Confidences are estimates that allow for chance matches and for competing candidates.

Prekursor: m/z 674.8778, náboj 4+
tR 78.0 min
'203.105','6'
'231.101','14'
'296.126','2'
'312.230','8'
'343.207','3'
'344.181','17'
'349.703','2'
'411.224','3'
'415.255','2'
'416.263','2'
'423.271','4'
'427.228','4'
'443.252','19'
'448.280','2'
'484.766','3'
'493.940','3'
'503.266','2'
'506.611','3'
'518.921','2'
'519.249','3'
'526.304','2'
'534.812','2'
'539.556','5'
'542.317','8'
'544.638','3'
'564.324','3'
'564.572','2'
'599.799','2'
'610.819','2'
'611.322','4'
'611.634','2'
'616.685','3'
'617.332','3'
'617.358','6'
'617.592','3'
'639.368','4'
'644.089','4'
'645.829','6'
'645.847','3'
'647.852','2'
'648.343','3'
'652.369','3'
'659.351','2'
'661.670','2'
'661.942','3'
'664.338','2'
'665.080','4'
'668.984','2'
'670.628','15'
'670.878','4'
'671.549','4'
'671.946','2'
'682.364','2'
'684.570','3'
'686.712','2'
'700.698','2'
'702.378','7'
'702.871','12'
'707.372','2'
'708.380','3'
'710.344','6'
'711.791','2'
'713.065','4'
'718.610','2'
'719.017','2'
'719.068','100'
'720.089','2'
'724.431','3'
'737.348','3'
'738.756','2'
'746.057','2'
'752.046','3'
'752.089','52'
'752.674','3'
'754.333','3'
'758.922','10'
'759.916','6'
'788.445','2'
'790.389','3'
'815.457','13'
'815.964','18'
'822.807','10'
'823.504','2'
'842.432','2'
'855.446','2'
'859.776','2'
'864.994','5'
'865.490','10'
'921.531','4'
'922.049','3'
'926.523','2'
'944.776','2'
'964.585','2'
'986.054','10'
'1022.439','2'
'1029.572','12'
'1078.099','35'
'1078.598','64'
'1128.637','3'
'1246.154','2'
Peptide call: TELVVPSELVLLLAVDKW[Oxidation]SQERR, probability 65%
Measured neutral mass: 2695.482 Da
Ion assignments:
y7^2+: 503.266
y10^2+: 645.829
y11^2+: 702.378
y12^2+: 758.922
y13^2+: 815.457
y14^2+: 864.994
y15^2+: 921.531
y16^2+: 986.054
y17^2+: 1029.572
y17^3+: 686.712
y18^2+: 1078.099
y18^3+: 719.068
y19^3+: 752.089
y21^3+: 822.807
y21^4+: 617.358
b2: 231.101
b3: 344.181
b4: 443.252
b5: 542.317
b6: 639.368
b8: 855.446
a2: 203.105
a4: 415.255
parent-NH3^4+: 670.628
internal-LVV: 312.230
parent-NH3^4+ isotope: 670.878
y13^2+ isotope: 815.964
y14^2+ isotope: 865.490
y18^2+ isotope: 1078.598

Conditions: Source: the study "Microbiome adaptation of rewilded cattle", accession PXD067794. Taxon: Bos taurus. Protease: trypsin. Instrument = timsTOF Pro.